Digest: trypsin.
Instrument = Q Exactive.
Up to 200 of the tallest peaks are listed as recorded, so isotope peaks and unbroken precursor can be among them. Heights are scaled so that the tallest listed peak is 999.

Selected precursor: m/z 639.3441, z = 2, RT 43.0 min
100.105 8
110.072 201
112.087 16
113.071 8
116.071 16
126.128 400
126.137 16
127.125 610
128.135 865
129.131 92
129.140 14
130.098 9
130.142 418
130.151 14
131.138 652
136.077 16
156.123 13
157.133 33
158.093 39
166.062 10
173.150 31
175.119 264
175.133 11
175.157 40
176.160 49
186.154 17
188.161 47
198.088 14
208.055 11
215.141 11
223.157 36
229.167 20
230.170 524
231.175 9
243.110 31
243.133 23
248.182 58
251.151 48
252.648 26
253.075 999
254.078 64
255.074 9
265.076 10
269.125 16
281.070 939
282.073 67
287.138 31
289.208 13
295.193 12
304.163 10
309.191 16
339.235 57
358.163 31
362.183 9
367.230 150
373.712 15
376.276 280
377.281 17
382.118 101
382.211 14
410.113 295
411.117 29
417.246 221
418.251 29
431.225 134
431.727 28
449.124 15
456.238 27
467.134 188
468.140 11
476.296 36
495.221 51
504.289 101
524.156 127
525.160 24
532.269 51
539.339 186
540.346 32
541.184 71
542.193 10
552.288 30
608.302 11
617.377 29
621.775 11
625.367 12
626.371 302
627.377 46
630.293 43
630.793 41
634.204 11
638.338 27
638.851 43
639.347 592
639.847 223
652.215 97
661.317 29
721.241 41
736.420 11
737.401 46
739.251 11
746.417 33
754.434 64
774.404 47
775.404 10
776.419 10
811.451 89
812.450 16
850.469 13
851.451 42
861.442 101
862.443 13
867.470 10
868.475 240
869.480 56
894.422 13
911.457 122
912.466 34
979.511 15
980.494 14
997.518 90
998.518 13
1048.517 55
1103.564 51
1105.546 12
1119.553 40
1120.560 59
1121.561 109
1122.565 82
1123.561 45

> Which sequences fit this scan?
[TMT6plex]-HHLEDLER
Assignment confidence: 99%

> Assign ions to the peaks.
175.12 y_1 | 304.16 y_2 | 417.25 y_3 | 532.27 y_4 | 661.32 y_5 | 774.40 y_6 | 911.46 y_7 | 456.24 y_7^2 | 367.23 b_1 | 504.29 b_2 | 617.38 b_3 | 746.42 b_4 | 373.71 b_4^2 | 861.44 b_5 | 431.23 b_5^2 | 1103.56 b_7 | 552.29 b_7^2 | 158.09 y_1-NH3 | 287.14 y_2-NH3 | 894.42 y_7-NH3 | 339.24 a_1 | 476.30 a_2 | 639.35 p^2 | 358.16 internal LED | 495.22 internal HLED | 110.07 imm H | 112.09 imm R-NH3 | 230.17 intact tag | 126.13 reporter | 126.14 reporter | 127.13 reporter | 128.14 reporter | 129.13 reporter | 129.14 reporter | 130.14 reporter | 131.14 reporter | 231.18 intact tag+i | 418.25 y_3+i | 431.73 b_5^2+i | 639.85 p^2+i | 775.40 y_6+i | 862.44 b_5+i | 912.47 y_7+i